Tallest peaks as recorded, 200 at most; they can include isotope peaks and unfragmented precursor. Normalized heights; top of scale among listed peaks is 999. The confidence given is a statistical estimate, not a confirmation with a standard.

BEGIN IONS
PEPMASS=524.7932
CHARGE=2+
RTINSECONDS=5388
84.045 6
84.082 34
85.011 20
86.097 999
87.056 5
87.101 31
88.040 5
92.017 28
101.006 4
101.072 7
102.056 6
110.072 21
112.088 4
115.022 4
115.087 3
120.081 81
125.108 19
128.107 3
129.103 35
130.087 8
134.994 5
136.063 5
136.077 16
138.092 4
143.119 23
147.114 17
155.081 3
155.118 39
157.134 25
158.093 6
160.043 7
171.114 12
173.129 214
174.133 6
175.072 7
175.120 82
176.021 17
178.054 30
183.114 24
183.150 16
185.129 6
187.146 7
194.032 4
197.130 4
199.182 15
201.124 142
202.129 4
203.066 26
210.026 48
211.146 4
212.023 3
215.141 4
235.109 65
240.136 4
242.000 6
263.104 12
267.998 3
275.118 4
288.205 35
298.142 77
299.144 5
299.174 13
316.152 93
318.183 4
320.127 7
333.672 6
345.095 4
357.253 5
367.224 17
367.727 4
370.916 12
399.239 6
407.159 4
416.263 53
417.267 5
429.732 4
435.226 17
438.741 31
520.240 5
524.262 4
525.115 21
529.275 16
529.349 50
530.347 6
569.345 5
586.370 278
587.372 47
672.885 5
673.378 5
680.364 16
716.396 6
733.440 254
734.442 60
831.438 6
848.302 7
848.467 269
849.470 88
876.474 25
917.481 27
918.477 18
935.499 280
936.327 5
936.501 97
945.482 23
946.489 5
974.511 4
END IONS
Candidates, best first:
#1 LSDFGLQLR [confident, 99%]
Mods: none
Chemical formula: C47H77N13O14
Theoretical neutral mass: 1047.5713 Da
Mass error: +0.5 ppm
Bond coverage: 8 of 8
Neutral mass: 1047.572 Da
Ion assignments: 84.045 (imm. Q-NH3), 86.097 (imm. L/I), 87.101 (imm. L/I 13C), 88.040 (imm. D), 101.072 (imm. Q), 112.088 (imm. R-NH3), 120.081 (imm. F), 143.119 (int GL-CO), 158.093 (y1-NH3+), 171.114 (int GL), 173.129 (a2+), 174.133 (a2+ 13C), 175.072 (int SD-CO), 175.120 (y1+), 183.114 (b2-H2O+), 201.124 (b2+), 202.129 (b2+ 13C), 203.066 (int SD), 235.109 (int DF-CO), 263.104 (int DF), 288.205 (y2+), 298.142 (b3-H2O+), 299.144 (b3-H2O+ 13C), 299.174 (int GLQ), 316.152 (b3+), 318.183 (int FGL), 320.127 (int DFG), 367.224 (y6++), 367.727 (y6++ 13C), 399.239 (y3-NH3+), 407.159 (int SDFG), 416.263 (y3+), 417.267 (y3+ 13C), 520.240 (b5+), 529.349 (y4+), 569.345 (y5-NH3+), 586.370 (y5+), 587.372 (y5+ 13C), 733.440 (y6+), 734.442 (y6+ 13C), 831.438 (y7-NH3+), 848.467 (y7+), 849.470 (y7+ 13C), 917.481 (y8-H2O+), 918.477 (y8-H2O+ 13C), 935.499 (y8+), 936.501 (y8+ 13C)

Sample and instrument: Proteins were cut into peptides with trypsin. The instrument used was Q Exactive.